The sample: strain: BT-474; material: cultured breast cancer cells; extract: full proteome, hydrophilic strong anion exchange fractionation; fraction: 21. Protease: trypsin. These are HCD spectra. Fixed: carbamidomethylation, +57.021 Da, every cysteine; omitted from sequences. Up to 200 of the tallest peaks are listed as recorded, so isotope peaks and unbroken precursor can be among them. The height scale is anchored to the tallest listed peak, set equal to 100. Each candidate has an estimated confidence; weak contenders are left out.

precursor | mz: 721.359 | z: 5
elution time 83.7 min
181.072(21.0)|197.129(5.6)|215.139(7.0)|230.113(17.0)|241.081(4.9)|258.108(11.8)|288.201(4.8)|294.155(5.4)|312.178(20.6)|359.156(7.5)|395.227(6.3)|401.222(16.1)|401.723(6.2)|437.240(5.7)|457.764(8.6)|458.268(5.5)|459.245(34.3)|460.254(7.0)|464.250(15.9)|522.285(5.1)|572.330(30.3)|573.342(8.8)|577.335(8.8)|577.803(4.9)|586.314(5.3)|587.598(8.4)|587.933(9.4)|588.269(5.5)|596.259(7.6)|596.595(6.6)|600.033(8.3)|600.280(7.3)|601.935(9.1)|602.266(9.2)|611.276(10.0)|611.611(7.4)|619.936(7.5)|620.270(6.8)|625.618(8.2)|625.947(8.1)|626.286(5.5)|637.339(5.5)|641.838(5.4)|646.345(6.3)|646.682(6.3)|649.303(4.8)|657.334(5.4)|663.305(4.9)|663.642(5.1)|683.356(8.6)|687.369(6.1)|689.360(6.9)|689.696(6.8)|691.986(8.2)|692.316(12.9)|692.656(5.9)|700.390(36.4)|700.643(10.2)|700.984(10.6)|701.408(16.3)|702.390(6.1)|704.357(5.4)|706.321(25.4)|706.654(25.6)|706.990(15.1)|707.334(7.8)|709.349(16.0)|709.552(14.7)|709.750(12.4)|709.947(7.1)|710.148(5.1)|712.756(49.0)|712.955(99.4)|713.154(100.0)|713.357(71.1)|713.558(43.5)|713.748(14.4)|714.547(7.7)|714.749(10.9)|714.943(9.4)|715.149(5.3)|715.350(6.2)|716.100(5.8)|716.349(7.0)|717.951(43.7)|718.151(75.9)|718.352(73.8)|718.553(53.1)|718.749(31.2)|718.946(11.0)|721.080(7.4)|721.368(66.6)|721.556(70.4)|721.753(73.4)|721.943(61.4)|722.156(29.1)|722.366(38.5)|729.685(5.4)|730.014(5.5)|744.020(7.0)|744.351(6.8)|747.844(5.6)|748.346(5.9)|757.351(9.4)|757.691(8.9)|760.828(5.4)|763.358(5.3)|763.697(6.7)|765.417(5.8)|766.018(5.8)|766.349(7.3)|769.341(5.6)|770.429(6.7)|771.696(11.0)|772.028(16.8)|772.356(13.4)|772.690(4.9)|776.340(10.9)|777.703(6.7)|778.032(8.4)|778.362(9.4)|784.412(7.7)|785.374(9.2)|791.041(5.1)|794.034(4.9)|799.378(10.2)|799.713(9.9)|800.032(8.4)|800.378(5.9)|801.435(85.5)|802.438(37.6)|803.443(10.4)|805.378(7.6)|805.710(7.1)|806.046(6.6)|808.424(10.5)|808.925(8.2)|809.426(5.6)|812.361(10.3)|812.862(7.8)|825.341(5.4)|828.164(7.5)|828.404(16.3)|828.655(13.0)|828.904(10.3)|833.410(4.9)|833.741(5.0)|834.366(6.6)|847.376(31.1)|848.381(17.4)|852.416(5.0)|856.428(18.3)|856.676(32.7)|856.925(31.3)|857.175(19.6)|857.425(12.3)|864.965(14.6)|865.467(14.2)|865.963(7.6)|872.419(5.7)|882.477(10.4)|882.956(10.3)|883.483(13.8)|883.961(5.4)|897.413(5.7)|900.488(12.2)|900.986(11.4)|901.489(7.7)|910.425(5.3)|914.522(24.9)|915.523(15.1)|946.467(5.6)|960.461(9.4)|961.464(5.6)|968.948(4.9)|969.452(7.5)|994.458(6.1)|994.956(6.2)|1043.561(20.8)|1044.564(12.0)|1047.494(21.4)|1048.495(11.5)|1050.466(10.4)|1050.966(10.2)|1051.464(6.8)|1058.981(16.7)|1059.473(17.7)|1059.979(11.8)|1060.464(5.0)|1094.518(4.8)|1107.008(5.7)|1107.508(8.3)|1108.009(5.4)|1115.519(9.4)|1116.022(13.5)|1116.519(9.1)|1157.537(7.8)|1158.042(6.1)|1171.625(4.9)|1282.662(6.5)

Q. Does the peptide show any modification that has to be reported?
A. Yes. To be listed: carbamylation on the N-terminus.

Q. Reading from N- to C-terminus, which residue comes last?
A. Arginine, R.

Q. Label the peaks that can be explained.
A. 312.178 [y2]; 459.245 [y3]; 572.330 [y4]; 700.390 [y5]; 801.435 [y6]; 401.222 [y6++]; 914.522 [y7]; 457.764 [y7++]; 1043.561 [y8]; 522.285 [y8++]; 1171.625 [y9]; 586.314 [y9++]; 687.369 [y11++]; 808.424 [y13++]; 864.965 [y14++]; 900.488 [y15++]; 646.345 [y16+++]; 689.360 [y17+++]; 833.410 [y21+++]; 181.072 [b1]; 294.155 [b2]; 769.341 [b13++]; 601.935 [b15+++]; 625.618 [b16+++]; 994.458 [b17++]; 663.305 [b17+++]; 1058.981 [b18++]; 706.321 [b18+++]; 1115.519 [b19++]; 744.020 [b19+++]; 777.703 [b20+++]; 683.356 [y5-NH3]; 784.412 [y6-NH3]; 577.803 [y9-NH3++]; 760.828 [b13-NH3++]; 1050.466 [b18-NH3++]; 1107.008 [b19-NH3++]; 1157.537 [b20-NH3++]; 717.951 [precursor-NH3^5]; 359.156 [internal TQE]; 401.723 [y6++ isotope]; 458.268 [y7++ isotope]; 602.266 [b15+++ isotope]; 625.947 [b16+++ isotope]; 626.286 [b16+++ 2nd isotope]; 646.682 [y16+++ isotope]; 663.642 [b17+++ isotope]; 689.696 [y17+++ isotope]; 706.654 [b18+++ isotope]; 706.990 [b18+++ 2nd isotope]; 718.151 [precursor-NH3^5 isotope]; 718.352 [precursor-NH3^5 2nd isotope]; 718.553 [precursor-NH3^5 3rd isotope]; 744.351 [b19+++ isotope]; 778.032 [b20+++ isotope]; 778.362 [b20+++ 2nd isotope]; 802.438 [y6 isotope]; 803.443 [y6 2nd isotope]; 808.925 [y13++ isotope]; 809.426 [y13++ 2nd isotope]; 833.741 [y21+++ isotope]; 865.467 [y14++ isotope]; 865.963 [y14++ 2nd isotope]; 900.986 [y15++ isotope]; 901.489 [y15++ 2nd isotope]; 915.523 [y7 isotope]; 994.956 [b17++ isotope]; 1044.564 [y8 isotope]; 1050.966 [b18-NH3++ isotope]; 1051.464 [b18-NH3++ 2nd isotope]; 1107.508 [b19-NH3++ isotope]; 1108.009 [b19-NH3++ 2nd isotope]; 1116.022 [b19++ isotope]; 1116.519 [b19++ 2nd isotope]; 1158.042 [b20-NH3++ isotope]

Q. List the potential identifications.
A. [Carbamyl]-HLNRPTLDDSSEEEHAIEITTQEITQLFHR
Confidence in the match: good